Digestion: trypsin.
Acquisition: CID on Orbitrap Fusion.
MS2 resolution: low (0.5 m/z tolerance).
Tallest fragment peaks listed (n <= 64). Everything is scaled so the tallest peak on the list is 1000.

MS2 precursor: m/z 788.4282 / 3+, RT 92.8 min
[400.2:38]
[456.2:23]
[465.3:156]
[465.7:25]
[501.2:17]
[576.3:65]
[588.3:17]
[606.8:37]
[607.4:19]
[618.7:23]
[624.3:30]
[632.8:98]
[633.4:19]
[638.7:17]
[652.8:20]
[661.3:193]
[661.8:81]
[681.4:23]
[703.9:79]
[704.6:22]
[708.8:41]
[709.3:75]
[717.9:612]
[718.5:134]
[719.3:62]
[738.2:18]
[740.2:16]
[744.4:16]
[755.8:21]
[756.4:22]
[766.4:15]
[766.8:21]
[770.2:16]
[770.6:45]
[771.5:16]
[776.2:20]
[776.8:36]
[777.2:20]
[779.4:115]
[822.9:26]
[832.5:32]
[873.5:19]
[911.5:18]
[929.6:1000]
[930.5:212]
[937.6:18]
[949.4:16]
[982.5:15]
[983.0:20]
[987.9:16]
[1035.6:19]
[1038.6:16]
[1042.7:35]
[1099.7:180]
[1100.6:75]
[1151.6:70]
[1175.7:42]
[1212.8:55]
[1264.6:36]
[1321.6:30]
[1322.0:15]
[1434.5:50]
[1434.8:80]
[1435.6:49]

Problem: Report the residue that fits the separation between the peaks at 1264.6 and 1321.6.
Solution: The match is glycine (G): gap 57.0, residue mass 57.0.

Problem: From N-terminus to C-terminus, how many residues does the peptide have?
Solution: 22 residues long.

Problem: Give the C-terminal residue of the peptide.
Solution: It is lysine (K).

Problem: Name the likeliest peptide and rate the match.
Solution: DVANPSPDKNIIGIPLTQTELK
Confidence in the match: confident

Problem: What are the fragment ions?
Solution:
b4+: 400.2
y8++: 465.3
b11++: 576.3
y11++: 606.8
b12++: 632.8
b13++: 661.3
b7+: 681.4
b14++: 717.9
b8-NH3+: 779.4
b16++: 822.9
y7+: 832.5
y8+: 929.6
y8+ M+1: 930.5
y9+: 1042.7
y10+: 1099.7
y10+ M+1: 1100.6
b11+: 1151.6
y11+: 1212.8
b12+: 1264.6
b13+: 1321.6
b14+: 1434.8
b14+ M+1: 1435.6

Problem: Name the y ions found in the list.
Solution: y7, y8, y9, y10 and y11.

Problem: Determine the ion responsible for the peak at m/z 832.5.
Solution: m/z 832.5, ion y7+, the last 7 residues (LTQTELK), charge 1+.

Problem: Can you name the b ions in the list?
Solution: b4, b7, b11, b12, b13, b14 and b16.

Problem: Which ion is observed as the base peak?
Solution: The ion y8+ gives the peak at m/z 929.6; it corresponds to the last 8 residues (PLTQTELK), charge 1+.